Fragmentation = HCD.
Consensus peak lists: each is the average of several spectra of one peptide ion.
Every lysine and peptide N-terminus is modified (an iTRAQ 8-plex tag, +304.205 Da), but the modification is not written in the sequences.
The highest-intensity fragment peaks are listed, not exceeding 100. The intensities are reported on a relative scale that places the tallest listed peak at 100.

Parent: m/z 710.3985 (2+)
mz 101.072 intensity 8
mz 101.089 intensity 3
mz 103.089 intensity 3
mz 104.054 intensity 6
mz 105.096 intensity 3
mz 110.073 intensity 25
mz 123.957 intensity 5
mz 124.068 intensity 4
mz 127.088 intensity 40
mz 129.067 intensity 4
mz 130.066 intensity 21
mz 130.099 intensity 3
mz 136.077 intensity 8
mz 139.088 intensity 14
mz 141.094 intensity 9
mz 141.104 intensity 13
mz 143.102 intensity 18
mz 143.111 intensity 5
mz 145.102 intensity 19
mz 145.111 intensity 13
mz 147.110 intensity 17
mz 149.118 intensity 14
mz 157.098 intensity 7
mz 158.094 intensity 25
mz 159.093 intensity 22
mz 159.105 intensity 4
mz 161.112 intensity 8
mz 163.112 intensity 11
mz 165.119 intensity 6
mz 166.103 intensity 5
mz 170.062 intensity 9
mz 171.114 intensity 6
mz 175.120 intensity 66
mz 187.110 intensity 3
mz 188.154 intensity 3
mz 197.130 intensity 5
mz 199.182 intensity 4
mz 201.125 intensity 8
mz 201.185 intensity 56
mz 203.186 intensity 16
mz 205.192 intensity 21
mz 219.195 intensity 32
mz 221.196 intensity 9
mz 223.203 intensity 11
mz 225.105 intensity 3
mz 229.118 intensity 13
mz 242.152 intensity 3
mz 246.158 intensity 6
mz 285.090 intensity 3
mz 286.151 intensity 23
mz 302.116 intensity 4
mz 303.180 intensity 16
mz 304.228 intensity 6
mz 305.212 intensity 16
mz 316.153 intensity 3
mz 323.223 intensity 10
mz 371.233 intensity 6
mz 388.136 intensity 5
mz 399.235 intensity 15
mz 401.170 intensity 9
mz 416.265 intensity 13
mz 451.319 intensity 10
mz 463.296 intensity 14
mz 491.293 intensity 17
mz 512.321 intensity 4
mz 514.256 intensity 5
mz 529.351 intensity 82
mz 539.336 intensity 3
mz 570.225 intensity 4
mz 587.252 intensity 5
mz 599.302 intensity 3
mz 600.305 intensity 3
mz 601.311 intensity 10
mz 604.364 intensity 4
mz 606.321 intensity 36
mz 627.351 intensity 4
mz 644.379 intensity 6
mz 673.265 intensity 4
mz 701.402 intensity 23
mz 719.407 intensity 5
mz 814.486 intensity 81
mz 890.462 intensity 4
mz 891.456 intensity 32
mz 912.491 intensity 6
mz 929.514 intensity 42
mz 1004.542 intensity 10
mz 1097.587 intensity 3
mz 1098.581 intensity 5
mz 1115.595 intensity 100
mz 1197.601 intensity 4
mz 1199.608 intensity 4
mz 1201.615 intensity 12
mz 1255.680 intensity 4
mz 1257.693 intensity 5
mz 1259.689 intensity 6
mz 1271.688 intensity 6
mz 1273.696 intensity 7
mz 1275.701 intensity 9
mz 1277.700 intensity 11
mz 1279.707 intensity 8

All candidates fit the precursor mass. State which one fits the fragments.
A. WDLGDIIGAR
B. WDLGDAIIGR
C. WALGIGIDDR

A - WDLGDIIGAR.

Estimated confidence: 99%
Peak annotations: 175.120 -> y1, 246.158 -> y2, 303.180 -> y3, 416.265 -> y4, 529.351 -> y5, 644.379 -> y6, 701.402 -> y7, 814.486 -> y8, 929.514 -> y9, 491.293 -> b1, 606.321 -> b2, 719.407 -> b3, 891.456 -> b5, 1004.542 -> b6, 158.094 -> y1-NH3, 286.151 -> y3-NH3, 399.235 -> y4-NH3, 512.321 -> y5-NH3, 627.351 -> y6-NH3, 912.491 -> y9-NH3, 463.296 -> a1, 101.072 -> internal GA-CO, 129.067 -> internal GA, 171.114 -> internal LG, 201.125 -> internal DL-CO, 229.118 -> internal DL, 242.152 -> internal IGA, 401.170 -> internal DLGD, 159.093 -> imm. W, 305.212 -> cleaved tag